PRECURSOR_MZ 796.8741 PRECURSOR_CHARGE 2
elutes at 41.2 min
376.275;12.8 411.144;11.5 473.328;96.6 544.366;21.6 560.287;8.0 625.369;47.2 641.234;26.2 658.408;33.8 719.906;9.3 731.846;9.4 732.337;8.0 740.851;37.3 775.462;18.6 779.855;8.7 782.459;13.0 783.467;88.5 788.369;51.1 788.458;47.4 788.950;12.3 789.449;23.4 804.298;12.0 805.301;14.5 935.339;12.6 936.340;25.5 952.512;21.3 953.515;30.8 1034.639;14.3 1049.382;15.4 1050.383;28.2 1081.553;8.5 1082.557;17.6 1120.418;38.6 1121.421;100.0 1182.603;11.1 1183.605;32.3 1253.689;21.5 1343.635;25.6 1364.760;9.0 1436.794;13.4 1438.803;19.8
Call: (ac)-AHC(cam)TEYMNAPK(tmt), confident
PTMs: acetylation on the N-terminus, carbamidomethylation on C3 and a TMT 6/10/11-plex tag on K11
Theoretical neutral mass: 1591.7326 Da
Error: +0.7 ppm
Protein's organism: Plasmodium falciparum
Neutral mass: 1591.734 Da
Residues the ladder does not order: A1-C3
Matched peaks:
m/z 376.28: y1
m/z 411.14: b3
m/z 473.33: y2
m/z 544.37: y3
m/z 641.23: b5
m/z 658.41: y4
m/z 789.45: y5
m/z 804.30: b6
m/z 935.34: b7
m/z 952.51: y6
m/z 1049.38: b8
m/z 1081.55: y7
m/z 1120.42: b9
m/z 1182.60: y8

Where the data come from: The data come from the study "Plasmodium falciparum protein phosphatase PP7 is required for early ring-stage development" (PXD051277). The origin of the sample is Plasmodium falciparum 3D7. The sample: strain: 3D7 DiCre PP7-HA:loxP; material: schizonts (saponin-lysed parasite pellet); medium: RPMI 1640 with Albumax II in human erythrocytes; extract: SMOAC phosphopeptide enrichment, basic reversed-phase fractionation; tmt channels: vehicle (DMSO) vs rapamycin-induced PP7 disruption, 5 each; fraction: fraction 4. The protease here was trypsin. For these measurements the instrument was Orbitrap Eclipse and fragmentation was done by CID.